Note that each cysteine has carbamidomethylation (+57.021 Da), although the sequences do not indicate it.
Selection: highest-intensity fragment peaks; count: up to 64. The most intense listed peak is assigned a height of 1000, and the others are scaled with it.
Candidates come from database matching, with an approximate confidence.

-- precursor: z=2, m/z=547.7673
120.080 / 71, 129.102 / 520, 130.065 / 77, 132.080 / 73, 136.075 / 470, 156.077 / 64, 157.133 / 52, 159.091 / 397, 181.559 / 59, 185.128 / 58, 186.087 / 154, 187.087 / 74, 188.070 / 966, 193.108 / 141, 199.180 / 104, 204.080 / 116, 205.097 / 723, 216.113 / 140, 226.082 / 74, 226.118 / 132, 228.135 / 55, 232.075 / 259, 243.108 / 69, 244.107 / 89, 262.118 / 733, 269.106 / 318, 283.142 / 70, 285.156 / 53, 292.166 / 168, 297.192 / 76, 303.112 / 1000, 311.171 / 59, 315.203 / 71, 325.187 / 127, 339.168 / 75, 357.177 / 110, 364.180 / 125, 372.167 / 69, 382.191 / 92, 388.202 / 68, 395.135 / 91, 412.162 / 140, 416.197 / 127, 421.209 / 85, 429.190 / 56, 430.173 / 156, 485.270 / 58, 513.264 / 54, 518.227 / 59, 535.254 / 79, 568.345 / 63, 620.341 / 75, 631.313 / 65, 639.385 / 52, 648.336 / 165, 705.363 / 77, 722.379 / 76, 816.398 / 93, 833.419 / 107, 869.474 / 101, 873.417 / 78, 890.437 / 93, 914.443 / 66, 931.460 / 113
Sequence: YKENLGQGW
Chance of being right: 99%
Could also be: none close
Mods: none; Bond coverage: 8 of 8; Species: Homo sapiens
What each peak is:
y_1 205.097
y_2 262.118
y_8 931.460
b_2 292.166
b_3 421.209
b_4 535.254
b_5 648.336
b_6 705.363
b_7 833.419
b_8 890.437
y_1-H2O 187.087
y_2-H2O 244.107
y_3-H2O 372.167
y_4-H2O 429.190
y_4-NH3 430.173
y_8-NH3 914.443
b_4-NH3 518.227
b_5-NH3 631.313
b_7-NH3 816.398
b_8-NH3 873.417
a_5 620.341
int(GQG) 243.108
int(NLG) 285.156
int(ENL-H2O) 339.168
int(ENL) 357.177
int(KENL) 485.270
Imm-Y 136.075
Imm-W 159.091

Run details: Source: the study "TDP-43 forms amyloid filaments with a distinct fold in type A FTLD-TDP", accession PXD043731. The sample was obtained from Homo sapiens. Sarkosyl-insoluble, pronase-treated TDP-43 filaments dissolved in HFIP, reduced, alkylated, chymotrypsin-digested, STAGE-tip fractionated; nanoLC C18 (HSS T3) on Orbitrap Eclipse, DDA HCD MS2. Enzymatic digestion was performed using chymotrypsin. Instrument and fragmentation method: Orbitrap Eclipse, HCD.